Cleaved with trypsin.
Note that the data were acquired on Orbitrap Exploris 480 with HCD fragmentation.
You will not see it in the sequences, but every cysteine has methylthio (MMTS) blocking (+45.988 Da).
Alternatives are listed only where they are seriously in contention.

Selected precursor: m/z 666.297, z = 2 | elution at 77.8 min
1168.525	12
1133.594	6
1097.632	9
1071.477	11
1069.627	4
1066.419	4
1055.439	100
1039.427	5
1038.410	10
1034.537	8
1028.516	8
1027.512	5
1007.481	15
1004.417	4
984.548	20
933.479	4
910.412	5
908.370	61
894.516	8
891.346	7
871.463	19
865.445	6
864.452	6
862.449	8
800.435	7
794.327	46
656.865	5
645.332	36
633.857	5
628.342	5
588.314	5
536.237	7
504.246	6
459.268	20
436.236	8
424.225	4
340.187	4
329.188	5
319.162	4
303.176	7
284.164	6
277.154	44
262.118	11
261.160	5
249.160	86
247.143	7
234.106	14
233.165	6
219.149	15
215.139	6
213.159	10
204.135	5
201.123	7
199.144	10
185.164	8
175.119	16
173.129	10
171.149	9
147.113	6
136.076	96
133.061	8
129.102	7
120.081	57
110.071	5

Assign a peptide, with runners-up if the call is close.
YLFNCGEGVQR
Match confidence: 99%
Competing matches: n/a

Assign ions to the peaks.
- imm(F), 120.081
- imm(Y), 136.076
- y1, 175.119
- internal LF-CO, 233.165
- a2, 249.160
- internal LF, 261.160
- internal FN, 262.118
- b2, 277.154
- y2, 303.176
- b3, 424.225
- y4, 459.268
- y5, 588.314
- y6, 645.332
- y7, 794.327
- y8-NH3, 891.346
- y8, 908.370
- y9-NH3, 1038.410
- y9, 1055.439
- y10, 1168.525

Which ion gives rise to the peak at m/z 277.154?
The peak at m/z 277.154 is the ion b2, which here means the first 2 residues (YL), charge 1+.

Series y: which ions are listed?
y1, y2, y4, y5, y6, y7, y8, y9 and y10.